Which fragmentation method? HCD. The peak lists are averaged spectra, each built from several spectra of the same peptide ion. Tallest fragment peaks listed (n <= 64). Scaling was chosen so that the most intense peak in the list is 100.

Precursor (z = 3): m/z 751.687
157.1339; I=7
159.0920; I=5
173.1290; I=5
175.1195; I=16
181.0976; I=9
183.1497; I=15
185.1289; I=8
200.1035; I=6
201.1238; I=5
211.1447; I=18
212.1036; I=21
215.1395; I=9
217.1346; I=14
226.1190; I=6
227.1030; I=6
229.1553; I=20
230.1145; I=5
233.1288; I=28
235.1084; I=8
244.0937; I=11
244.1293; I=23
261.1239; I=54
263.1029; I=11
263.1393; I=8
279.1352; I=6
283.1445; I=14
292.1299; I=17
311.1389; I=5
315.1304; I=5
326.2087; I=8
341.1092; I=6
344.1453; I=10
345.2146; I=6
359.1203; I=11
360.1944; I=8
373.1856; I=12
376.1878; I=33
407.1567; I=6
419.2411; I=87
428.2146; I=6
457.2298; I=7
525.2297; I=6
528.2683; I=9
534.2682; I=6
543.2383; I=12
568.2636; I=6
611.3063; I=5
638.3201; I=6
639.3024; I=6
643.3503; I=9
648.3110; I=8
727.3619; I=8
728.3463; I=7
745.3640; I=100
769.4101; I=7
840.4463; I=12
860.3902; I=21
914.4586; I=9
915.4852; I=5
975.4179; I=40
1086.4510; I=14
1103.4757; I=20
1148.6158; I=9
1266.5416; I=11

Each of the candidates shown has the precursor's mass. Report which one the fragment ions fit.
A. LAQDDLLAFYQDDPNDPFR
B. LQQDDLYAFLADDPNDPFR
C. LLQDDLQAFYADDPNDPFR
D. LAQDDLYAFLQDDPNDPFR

A, namely LAQDDLLAFYQDDPNDPFR. The matched b and y ions number 15 for A, 8 for B, 8 for C and 12 for D.

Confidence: very strong
Peak annotations:
y6 745.3640
y3 419.2411
y8 975.4179
y7 860.3902
PN internal 212.1036
y9 1103.4757
YQ internal 292.1299
y1 175.1195
y9-NH3 1086.4510
FY-CO internal 283.1445
b8 840.4463
y6^2+ 373.1856
b5 543.2383
QD internal 244.0937
y10 1266.5416
QDD internal 359.1203
DDL internal 344.1453
b2 185.1289
y5 648.3110
DDLL internal 457.2298
b7 769.4101
a2 157.1339
b4 428.2146
b6-NH3 639.3024
y4 534.2682
YQD internal 407.1567
b5-H2O 525.2297
b6-H2O 638.3201
AQ internal 200.1035
AQD internal 315.1304
FY internal 311.1389